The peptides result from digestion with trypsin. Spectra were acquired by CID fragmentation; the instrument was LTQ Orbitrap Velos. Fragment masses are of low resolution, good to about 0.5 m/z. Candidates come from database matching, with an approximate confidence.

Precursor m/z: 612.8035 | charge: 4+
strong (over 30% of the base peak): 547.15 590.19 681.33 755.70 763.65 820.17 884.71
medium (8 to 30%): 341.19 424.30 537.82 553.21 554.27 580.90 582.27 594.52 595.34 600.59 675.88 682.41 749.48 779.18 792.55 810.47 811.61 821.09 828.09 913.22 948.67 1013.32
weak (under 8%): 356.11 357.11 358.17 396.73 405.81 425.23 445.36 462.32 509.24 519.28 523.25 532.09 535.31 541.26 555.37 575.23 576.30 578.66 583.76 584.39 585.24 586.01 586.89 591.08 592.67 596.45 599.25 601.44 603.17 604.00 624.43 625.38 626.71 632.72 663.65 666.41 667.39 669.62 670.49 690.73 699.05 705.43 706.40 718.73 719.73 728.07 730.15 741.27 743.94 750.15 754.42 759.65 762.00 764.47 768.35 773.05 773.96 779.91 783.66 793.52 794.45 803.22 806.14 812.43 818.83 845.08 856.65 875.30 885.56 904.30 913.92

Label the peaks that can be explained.
341.19 = y6^2, 424.30 = y3, 547.15 = b14^3, 553.21 = y4, 554.27 = y4+i, 582.27 = y15^3, 590.19 = b5 or b15^3, 675.88 = b18^3, 681.33 = y6, 682.41 = y6+i, 705.43 = b6, 755.70 = y19^3, 763.65 = b13^2, 779.18 = y20^3, 810.47 = y7, 811.61 = y7+i, 820.17 = b14^2, 884.71 = b15^2, 913.22 = b16^2, 948.67 = b17^2, 1013.32 = b18^2

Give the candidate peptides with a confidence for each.
LAEEFDLHKIEAELEGAEYNK 99%

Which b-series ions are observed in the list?
b6, b13, b14, b15, b16, b17 and b18.

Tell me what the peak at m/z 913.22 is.
Peak m/z 913.22 -> b16^2: the first 16 residues (LAEEFDLHKIEAELEG), charge 2+.

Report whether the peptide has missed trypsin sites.
The enzyme failed to cut after K9, giving a count of 1.